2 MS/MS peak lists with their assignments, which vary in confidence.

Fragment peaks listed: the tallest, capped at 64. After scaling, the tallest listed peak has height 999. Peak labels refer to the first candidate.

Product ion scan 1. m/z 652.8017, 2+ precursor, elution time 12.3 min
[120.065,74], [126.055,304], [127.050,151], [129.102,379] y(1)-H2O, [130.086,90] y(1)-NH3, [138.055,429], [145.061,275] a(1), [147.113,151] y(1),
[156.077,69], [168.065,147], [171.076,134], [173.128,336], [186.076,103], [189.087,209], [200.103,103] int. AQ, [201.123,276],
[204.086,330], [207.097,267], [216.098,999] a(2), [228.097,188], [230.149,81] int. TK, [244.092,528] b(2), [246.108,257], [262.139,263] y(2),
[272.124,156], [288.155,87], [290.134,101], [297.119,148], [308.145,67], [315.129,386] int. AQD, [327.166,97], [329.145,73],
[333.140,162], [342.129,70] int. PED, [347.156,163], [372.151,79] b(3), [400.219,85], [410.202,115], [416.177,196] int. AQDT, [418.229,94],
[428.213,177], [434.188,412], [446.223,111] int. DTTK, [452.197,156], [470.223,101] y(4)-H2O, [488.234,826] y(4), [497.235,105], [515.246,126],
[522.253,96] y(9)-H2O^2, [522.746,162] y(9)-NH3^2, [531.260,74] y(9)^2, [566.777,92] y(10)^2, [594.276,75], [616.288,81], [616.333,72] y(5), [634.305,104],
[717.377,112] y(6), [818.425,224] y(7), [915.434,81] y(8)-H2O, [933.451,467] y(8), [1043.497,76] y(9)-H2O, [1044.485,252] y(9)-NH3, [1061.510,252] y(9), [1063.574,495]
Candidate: [Carbamidomethyl]-DAQDTTKPEDK - 70% / D[Carbamidomethyl]AQDTTKPEDK - 20%

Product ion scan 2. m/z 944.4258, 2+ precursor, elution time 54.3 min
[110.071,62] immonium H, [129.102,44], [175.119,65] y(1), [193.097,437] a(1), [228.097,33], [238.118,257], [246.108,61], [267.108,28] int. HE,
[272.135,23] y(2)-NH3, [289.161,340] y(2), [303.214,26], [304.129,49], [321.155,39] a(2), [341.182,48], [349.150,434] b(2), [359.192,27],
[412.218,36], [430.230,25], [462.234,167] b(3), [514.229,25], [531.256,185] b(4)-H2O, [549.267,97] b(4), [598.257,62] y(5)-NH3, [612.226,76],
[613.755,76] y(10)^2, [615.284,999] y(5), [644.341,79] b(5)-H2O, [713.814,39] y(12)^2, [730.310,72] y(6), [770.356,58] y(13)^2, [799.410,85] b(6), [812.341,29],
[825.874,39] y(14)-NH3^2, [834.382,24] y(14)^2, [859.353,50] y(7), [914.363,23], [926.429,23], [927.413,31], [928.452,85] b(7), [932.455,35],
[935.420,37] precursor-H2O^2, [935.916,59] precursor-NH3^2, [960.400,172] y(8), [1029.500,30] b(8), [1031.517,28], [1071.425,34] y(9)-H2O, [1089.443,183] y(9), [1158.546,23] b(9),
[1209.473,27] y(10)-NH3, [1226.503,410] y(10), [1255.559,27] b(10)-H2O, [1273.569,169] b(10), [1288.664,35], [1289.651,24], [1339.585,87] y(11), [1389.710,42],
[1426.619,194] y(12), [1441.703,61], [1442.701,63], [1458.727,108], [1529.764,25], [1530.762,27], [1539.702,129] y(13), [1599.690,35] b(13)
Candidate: [Carbamidomethyl]-YQLSIHETEDPNDNR - 80%

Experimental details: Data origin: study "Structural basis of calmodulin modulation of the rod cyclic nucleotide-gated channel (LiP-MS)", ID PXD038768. The sample is from Bos taurus. Recorded for this sample: material: rod outer segment membranes. The peptides result from digestion with trypsin. For these measurements the instrument was Orbitrap Exploris 480 and fragmentation was done by HCD.